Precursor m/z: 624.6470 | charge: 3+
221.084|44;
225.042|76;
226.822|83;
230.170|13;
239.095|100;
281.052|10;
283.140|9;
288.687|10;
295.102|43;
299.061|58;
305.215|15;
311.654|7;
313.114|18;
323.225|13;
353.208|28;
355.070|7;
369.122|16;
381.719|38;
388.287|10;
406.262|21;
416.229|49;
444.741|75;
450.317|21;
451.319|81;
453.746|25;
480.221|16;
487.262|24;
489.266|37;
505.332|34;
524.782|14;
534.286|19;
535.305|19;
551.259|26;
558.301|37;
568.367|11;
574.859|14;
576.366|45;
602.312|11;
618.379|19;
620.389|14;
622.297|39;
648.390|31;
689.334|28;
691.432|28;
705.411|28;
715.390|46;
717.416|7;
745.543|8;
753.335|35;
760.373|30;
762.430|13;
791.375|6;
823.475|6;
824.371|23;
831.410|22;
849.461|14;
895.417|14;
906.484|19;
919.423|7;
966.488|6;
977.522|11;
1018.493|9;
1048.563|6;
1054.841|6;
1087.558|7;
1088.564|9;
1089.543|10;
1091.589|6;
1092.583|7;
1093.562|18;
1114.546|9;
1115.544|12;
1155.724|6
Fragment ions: cleaved tag = 305.22; y6++ = 311.65; b1 = 406.26; y4 = 480.22; y5-CH4SO = 487.26; b2 = 505.33; y5 = 551.26; y6-CH4SO = 558.30; b3 = 576.37; y6 = 622.30; y7-CH4SO = 689.33; b4 = 705.41; y7 = 753.34; y8-CH4SO = 760.37; b5 = 762.43; y8 = 824.37; y9-CH4SO = 831.41; b6 = 849.46; y9 = 895.42; b7 = 906.48; b8 = 977.52; b9 = 1048.56
Top hit: [TMTpro]-TVAEGSGAAAMAAAM[Oxidation]SR - 0.99
Chemical formula: C69[13C]7H131N21[15N]2O27S2
Monoisotopic mass: 1870.9202 Da
Mass error: -0.5 ppm
Explained intensity: 29%
Backbone bonds with an ion: 13 of 16
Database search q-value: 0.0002
Neutral mass: 1870.919 Da
Stretches of unproven order: A14-R17

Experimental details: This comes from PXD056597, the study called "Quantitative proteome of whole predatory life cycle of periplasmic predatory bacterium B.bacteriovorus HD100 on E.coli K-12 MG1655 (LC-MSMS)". Taxonomy: Bdellovibrio bacteriovorus HD100. The sample: strain: HD100 and K-12 MG1655; material: cell pellet; genotype: wild type; medium: Ca/HEPES buffer. Protease for the digest: trypsin. Instrument of acquisition: Orbitrap Fusion Lumos.